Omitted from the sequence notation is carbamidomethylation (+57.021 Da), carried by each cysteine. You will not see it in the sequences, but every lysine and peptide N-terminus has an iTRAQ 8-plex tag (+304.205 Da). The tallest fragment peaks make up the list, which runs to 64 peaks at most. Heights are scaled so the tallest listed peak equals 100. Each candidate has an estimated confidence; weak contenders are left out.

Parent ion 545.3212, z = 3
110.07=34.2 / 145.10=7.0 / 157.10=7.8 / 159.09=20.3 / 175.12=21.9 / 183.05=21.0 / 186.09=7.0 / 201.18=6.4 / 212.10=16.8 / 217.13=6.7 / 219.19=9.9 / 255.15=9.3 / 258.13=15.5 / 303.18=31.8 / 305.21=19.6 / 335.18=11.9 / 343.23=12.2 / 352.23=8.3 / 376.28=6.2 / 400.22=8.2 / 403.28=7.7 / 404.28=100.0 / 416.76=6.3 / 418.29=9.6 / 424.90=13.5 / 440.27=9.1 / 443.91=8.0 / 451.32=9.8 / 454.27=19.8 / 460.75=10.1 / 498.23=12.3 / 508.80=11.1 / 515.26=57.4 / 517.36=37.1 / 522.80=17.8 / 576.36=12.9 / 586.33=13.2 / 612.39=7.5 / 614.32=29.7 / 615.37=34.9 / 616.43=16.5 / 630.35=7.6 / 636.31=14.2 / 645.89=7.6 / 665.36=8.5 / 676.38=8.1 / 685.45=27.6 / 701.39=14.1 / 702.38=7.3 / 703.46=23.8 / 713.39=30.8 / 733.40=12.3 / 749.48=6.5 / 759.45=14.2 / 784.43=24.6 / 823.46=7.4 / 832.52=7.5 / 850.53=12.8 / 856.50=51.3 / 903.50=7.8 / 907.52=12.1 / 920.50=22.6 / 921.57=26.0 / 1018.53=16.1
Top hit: VLVSFAVVPDGAR
Confidence: 99%
Competing matches: none
PTMs: only the fixed ones
Formula: C68[13C]7H124N19[15N]O20
Monoisotopic mass: 1632.9506 Da
Mass error: -5.4 ppm
Share of listed intensity explained: 45%
Backbone bonds with an ion: 10 of 12
Protein match: GPR180/TMEM145 transmembrane domain-containing protein (PHATRDRAFT_48191, B7G6A5)
Position in protein: 45-57
Species: Phaeodactylum tricornutum
Stretches of unproven order: P9-D10, G11-A12
Peak annotations:
y1	175.12
y3	303.18
y5	515.26
y5 2+	258.13
y6	614.32
y7	713.39
y8	784.43
y10	1018.53
b1	404.28
b2	517.36
b3	616.43
b4	703.46
b5	850.53
b6	921.57
y5-NH3	498.23
b4-H2O	685.45
b5-H2O	832.52
a1	376.28

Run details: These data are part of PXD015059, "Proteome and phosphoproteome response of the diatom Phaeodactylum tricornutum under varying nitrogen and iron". The sample originates from Phaeodactylum tricornutum. Recorded for this sample: material: cells. The proteins had been digested by trypsin. Tandem mass spectra were obtained on LTQ Orbitrap Velos.